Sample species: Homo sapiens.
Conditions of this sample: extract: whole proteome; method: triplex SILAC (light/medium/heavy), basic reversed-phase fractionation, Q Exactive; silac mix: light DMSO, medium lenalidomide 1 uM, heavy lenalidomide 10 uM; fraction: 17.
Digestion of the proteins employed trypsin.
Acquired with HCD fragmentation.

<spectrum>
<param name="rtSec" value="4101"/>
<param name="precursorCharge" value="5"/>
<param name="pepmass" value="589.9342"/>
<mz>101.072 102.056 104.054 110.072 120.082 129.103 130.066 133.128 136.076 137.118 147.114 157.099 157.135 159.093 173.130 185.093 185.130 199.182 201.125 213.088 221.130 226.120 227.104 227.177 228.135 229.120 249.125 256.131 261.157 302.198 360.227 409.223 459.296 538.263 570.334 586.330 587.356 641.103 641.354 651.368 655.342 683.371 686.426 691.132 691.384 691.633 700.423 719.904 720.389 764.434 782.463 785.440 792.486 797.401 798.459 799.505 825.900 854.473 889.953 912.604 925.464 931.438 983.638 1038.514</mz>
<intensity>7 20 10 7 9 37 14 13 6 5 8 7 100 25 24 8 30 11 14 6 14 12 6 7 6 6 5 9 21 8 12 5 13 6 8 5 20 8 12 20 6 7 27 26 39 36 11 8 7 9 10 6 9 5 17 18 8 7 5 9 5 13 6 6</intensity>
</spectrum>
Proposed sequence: ALTVAHELLC[+57.0215]NKPEEEKALLVQVVNK
Conf.: very likely
Modified residues: carbamidomethylation on C10
Chemical formula: C130H221N35O40S
Error: +9.8 ppm
Intensity explained: 43%
Protein: CCAAT/enhancer-binding protein zeta (CEBPZ, Q03701)
Position in protein: 365-390
Measured neutral mass: 2944.635 Da
Peak annotations: 101.072 (Imm-Q), 102.056 (Imm-E), 110.072 (Imm-H), 129.103 (y1-H2O), 147.114 (y1), 157.135 (a2), 185.130 (b2), 261.157 (y2), 360.227 (y3), 409.223 (TVAH internal), 459.296 (y4), 570.334 (y5-NH3), 586.330 (precursor-H2O⁵⁺), 587.356 (y5), 686.426 (y6), 798.459 (y14²⁺), 799.505 (y7), 854.473 (y22³⁺), 983.638 (y9)